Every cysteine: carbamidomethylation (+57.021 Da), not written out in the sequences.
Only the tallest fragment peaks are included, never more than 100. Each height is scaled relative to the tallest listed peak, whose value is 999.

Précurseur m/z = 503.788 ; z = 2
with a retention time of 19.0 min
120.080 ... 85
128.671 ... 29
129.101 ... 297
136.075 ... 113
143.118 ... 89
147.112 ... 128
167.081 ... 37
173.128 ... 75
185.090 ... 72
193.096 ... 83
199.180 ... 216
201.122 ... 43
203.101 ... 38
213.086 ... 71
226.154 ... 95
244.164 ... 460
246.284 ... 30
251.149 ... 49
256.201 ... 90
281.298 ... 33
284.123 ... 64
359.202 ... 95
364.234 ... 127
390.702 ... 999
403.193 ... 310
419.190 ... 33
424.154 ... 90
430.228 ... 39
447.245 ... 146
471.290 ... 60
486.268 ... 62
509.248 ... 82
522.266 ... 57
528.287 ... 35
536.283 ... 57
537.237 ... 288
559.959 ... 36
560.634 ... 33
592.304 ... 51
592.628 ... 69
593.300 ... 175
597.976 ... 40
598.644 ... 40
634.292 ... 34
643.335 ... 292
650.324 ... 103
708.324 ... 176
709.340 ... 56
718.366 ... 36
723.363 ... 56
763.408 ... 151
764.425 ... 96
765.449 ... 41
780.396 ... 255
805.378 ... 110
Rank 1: LLHGDNLPK [secure, 99%]
Mods: none | Calculated mass: 1005.5607 Da | Intensity explained: 54% | Backbone bonds with an ion: 7 of 8 | Source protein: ABC transporter domain-containing protein (abcf-3, Q20306) | Organism: Caenorhabditis elegans | Order taken from the database: G4-D5
Explained peaks:
390.702,y7^2+
244.164,y2
129.101,y1-H2O
643.335,y6
780.396,y7
199.180,a2
763.408,b7
447.245,y8^2+
147.112,y1
364.234,b3
650.324,b6
226.154,y2-H2O
424.154,HGDN internal
471.290,y4
536.283,b5
251.149,LH internal

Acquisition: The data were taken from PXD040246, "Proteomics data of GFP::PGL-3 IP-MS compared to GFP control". The sample material stems from Caenorhabditis elegans. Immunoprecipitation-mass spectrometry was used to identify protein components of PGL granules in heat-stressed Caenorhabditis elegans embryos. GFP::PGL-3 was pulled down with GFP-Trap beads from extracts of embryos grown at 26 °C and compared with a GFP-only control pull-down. Conditions of this sample: material: embryos; treatment: heat stress (26 °C); extract: GFP-Trap immunoprecipitation. Proteolytic enzyme: trypsin. The spectra come from Orbitrap Exploris 480, and fragmentation was by HCD.